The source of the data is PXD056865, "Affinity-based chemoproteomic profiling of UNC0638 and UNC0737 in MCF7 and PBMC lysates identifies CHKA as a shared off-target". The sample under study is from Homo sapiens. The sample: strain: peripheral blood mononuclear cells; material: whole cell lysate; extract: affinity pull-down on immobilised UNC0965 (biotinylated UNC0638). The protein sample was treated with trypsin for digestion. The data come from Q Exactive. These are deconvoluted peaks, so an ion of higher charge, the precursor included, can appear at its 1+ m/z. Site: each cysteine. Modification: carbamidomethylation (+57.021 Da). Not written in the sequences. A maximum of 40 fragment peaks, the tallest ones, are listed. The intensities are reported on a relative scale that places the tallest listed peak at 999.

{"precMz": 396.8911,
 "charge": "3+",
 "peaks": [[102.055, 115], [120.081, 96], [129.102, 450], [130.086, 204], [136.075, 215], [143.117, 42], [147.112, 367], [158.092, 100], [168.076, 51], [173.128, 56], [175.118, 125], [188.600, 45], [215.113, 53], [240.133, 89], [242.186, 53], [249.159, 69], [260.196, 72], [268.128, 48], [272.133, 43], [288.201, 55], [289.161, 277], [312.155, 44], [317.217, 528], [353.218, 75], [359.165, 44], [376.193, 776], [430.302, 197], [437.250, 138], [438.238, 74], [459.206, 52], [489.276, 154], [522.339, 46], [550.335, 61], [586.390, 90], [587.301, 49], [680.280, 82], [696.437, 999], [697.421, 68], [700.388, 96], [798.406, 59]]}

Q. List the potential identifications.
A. LKLSEELSGGR (prob. 98%)

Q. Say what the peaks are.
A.
| m/z | ion |
|---|---|
| 376.193 | y4 |
| 289.161 | y3 |
| 489.276 | y5 |
| 175.118 | y1 |
| 102.055 | immonium E |
| 158.092 | y1-NH3 |
| 700.388 | b6 |
| 215.113 | y2-NH3 |
| 242.186 | b2 |
| 459.206 | int LSEE |
| 188.600 | y4++ |
| 359.165 | y4-NH3 |
| 272.133 | y3-NH3 |

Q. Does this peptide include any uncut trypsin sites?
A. Missed sites: 1, after K2.